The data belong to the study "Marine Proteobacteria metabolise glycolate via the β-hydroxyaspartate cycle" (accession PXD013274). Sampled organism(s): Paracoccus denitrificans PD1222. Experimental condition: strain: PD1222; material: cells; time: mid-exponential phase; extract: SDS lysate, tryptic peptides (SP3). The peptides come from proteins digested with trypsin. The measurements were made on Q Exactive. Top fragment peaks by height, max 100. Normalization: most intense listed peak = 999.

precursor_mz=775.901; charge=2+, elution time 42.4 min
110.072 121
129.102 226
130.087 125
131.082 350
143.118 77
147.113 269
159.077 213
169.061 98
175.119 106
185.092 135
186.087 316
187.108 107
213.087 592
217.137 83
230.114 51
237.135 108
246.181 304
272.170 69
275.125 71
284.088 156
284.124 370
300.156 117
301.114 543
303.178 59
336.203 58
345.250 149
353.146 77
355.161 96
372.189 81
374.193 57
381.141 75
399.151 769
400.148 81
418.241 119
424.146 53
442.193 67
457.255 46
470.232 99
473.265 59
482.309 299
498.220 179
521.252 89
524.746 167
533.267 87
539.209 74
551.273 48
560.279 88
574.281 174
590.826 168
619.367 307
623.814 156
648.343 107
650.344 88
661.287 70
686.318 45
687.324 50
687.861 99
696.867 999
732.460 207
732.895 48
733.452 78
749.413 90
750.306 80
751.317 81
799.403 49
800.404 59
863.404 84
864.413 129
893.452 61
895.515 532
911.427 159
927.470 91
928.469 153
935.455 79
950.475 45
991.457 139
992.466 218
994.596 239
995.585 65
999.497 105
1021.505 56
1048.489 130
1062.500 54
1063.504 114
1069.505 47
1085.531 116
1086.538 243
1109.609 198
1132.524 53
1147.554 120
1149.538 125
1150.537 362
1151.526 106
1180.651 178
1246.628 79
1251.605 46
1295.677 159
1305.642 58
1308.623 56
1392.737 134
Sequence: SAPDADVYLHHVVK (firm, 99%)
Modifications: none
Chemical formula: C70H107N19O21
Theoretical neutral mass: 1549.7889 Da
Backbone bonds with an ion: 10 of 13
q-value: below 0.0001
Protein: SufBD protein (Pden_3967, A1B939)
Neutral mass: 1549.787 Da
Peaks accounted for: 147.113 y1 +K; 246.181 y2 +V; 345.250 y3 +V; 482.309 y4 +H; 619.367 y5 +H; 895.515 y7 +YL; 1109.609 y9 +DV; 1180.651 y10 +A; 590.826 y10++; 1295.677 y11 +D; 648.343 y11++; 1392.737 y12 +P; 696.867 y12++; 159.077 b2 +SA; 442.193 b5 +PDA; 1069.505 b10; 129.102 y1-H2O; 130.087 y1-NH3; 687.861 y12-H2O++; 353.146 b4-H2O; 539.209 b6-H2O; 131.082 a2; 284.124 APD internal; 336.203 HVV internal; 355.161 APDA internal; 374.193 HHV internal; 399.151 PDAD internal; 473.265 HHVV internal; 498.220 PDADV internal; 551.273 YLHH internal; 661.287 PDADVY internal; 110.072 Imm-H
Probably mixed in: GQDVSAGALNDAM[+15.9949]QR [z=2] - 175.119 y1; 186.087 b2; 301.114 b3; 303.178 y2; 521.252 y4; 863.404 y7; 991.457 y9; 1062.500 y10; 1149.538 y11